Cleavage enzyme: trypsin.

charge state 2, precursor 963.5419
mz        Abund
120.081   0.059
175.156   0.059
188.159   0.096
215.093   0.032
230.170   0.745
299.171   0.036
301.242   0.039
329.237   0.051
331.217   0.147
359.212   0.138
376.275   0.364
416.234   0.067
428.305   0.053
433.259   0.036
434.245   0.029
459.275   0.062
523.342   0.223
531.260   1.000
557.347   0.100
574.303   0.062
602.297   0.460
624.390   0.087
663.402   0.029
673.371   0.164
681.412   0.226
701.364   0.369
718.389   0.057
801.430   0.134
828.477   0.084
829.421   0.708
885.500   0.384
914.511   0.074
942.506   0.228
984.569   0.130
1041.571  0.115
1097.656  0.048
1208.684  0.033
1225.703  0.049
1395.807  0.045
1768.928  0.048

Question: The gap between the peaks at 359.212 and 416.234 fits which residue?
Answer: Between the peaks lies a gap of 57.022, matching glycine (G), for which the residue mass is 57.021.

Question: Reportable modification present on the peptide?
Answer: Yes, it has a TMT 6/10/11-plex tag on the N-terminus and a TMT 6/10/11-plex tag on K14.

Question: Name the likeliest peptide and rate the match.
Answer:
#1 [+229.1629]-EGDAVQLVGFGTFK[+229.1629], probability 99%

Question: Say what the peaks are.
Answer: immonium F 120.081, cleaved tag 230.170, internal-AVQ 299.171, a1 331.217, b1 359.212, y1 376.275, b2 416.234, y2 523.342, b3 531.260, a4 574.303, b4 602.297, y3 624.390, y4-H2O 663.402, a5 673.371, y4 681.412, b5 701.364, a6 801.430, y5 828.477, b6 829.421, y6 885.500, a7 914.511, b7 942.506, y7 984.569, b8 1041.571, y8 1097.656, y9-NH3 1208.684, y9 1225.703, y11 1395.807

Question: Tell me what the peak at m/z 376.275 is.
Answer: What appears at m/z 376.275 is y1, namely the last residue (K), charge 1+.

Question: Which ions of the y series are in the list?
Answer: y1, y2, y3, y4, y5, y6, y7, y8, y9 and y11.

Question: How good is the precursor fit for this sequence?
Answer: The theoretical value, m/z 963.5405, yields a relative error of +1.5 ppm.

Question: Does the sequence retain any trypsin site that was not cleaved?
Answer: None were missed.